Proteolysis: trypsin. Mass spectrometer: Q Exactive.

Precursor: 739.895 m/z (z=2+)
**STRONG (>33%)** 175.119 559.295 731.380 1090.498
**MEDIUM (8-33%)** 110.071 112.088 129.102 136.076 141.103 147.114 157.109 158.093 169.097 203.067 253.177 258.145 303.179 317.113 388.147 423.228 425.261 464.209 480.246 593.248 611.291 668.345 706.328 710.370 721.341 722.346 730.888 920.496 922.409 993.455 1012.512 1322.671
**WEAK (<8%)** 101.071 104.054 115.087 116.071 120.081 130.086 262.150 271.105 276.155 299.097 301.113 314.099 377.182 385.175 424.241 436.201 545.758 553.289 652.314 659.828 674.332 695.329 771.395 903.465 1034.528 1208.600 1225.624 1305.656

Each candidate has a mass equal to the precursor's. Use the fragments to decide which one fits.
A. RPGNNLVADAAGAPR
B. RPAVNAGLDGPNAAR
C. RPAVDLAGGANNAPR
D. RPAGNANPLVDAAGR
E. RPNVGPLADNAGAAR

The answer is E, RPNVGPLADNAGAAR. b and y ions matched to peaks: 3 for A, 3 for B, 3 for C, 5 for D and 9 for E.

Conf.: very high
Ions assigned: 112.088 (immonium R-NH3), 157.109 (y1-H2O), 158.093 (y1-NH3), 175.119 (y1), 301.113 (internal ADN), 553.289 (b11^2+), 559.295 (y6), 674.332 (y7), 730.888 (parent-H2O^2+), 731.380 (parent-NH3^2+), 903.465 (b9-NH3), 920.496 (b9), 1012.512 (y11), 1034.528 (b10), 1208.600 (y13-NH3), 1225.624 (y13), 1305.656 (y14-NH3), 1322.671 (y14)